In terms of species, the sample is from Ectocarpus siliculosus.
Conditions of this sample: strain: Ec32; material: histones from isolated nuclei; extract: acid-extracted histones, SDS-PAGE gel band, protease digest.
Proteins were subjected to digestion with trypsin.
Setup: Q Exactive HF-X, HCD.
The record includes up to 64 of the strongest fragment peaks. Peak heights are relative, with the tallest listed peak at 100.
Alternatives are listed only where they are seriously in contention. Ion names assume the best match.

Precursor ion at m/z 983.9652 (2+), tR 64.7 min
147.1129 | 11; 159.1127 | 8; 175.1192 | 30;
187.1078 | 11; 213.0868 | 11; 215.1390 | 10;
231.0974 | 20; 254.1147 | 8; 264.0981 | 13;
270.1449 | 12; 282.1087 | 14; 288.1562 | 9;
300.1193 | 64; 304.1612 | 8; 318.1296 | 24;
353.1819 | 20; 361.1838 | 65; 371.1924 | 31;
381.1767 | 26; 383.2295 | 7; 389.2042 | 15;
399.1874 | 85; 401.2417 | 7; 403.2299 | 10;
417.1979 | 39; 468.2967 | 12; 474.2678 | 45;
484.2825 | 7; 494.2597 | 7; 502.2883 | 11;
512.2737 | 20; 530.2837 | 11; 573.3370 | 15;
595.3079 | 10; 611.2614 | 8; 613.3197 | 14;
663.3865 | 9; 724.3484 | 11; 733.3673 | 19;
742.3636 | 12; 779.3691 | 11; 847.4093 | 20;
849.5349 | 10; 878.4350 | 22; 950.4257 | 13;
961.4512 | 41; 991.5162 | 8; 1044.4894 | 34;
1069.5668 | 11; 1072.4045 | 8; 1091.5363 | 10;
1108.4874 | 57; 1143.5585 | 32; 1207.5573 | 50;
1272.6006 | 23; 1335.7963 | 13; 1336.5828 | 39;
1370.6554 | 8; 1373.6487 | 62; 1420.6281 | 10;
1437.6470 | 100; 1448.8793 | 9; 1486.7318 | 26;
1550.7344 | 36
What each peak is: {"internal SV-28": 159.1127, "y1": 175.1192, "internal SV": 187.1078, "b2-18": 213.0868, "internal IT": 215.1390, "b2": 231.0974, "internal TSV-18": 270.1449, "internal TSV": 288.1562, "b3-18": 300.1193, "y2": 304.1612, "b3": 318.1296, "y3": 361.1838, "a4": 389.2042, "b4-18": 399.1874, "internal TSVI": 401.2417, "b4": 417.1979, "y4": 474.2678, "a5": 502.2883, "b5-18": 512.2737, "b5": 530.2837, "y5": 573.3370, "b6-18": 613.3197, "y6": 733.3673, "b7-18": 742.3636, "y7": 847.4093, "y8": 961.4512, "y9-64": 1044.4894, "y9": 1108.4874, "y10-64": 1143.5585, "y10": 1207.5573, "y11-64": 1272.6006, "y12-64": 1373.6487, "y12-17": 1420.6281, "y12": 1437.6470, "y13-64": 1486.7318, "y13": 1550.7344}
Rank 1: ETSVITEVM[Oxidation]NNC[Carbamidomethyl]VLGER
Confidence in the match: confident, 99%
Chemical formula: C79H135N23O31S2
Monoisotopic mass: 1965.9136 Da
Precursor error: +1.2 ppm
Bond coverage: 14 of 16
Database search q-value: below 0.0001
Species: Ectocarpus siliculosus
Precursor neutral mass: 1965.916 Da